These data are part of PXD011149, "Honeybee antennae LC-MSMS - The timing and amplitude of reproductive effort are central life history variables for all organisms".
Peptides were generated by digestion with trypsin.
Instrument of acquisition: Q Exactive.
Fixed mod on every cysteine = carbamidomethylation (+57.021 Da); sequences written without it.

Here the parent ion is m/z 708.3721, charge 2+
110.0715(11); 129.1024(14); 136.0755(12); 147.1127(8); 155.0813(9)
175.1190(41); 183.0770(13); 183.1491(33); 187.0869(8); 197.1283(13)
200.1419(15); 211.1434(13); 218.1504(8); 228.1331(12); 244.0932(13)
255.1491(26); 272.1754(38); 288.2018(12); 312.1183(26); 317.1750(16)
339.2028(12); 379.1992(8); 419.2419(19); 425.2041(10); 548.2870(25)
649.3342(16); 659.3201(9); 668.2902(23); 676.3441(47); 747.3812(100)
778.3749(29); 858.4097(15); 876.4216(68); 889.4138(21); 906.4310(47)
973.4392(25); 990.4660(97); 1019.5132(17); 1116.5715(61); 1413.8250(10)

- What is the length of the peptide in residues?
  Residue count: 12.

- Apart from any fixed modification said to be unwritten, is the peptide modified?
  No, none.

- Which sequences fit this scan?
  WLPLQEACSIAK
Probability: 99%

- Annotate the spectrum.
    147.11 y1
  218.15 y2
  649.33 y6
  778.37 y7
  906.43 y8
  1019.51 y9
  1116.57 y10
  129.10 y1-H2O
  889.41 y8-NH3
  272.18 a2
  339.20 PLQ internal